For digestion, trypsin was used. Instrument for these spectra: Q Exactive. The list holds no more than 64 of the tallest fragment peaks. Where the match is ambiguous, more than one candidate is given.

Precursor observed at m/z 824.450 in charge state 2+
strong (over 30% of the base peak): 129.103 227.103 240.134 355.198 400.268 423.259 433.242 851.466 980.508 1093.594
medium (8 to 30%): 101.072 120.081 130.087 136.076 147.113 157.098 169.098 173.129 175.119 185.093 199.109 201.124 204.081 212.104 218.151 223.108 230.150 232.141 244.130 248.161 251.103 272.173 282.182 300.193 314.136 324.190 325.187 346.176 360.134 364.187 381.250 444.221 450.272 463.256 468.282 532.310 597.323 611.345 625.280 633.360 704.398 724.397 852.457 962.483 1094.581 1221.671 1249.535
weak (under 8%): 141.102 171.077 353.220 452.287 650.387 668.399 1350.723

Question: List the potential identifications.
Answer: LSPEKIEFATVGQTK
Assignment confidence: 99%

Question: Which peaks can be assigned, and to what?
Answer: {"y1-H2O": 129.10, "y9": 980.51, "y4": 433.24, "int PEK": 355.20, "y10": 1093.59, "y8": 851.47, "y2": 248.16, "y7": 704.40, "a2": 173.13, "y1": 147.11, "int PEKI": 468.28, "Imm-Q": 101.07, "b2": 201.12, "y5": 532.31, "Imm-F": 120.08, "y6": 633.36, "y1-NH3": 130.09, "y13++": 724.40, "y11++": 611.35, "int SPE": 314.14, "y2-H2O": 230.15, "int PEKIE": 597.32, "y12": 1350.72, "b6-H2O": 650.39, "b6": 668.40}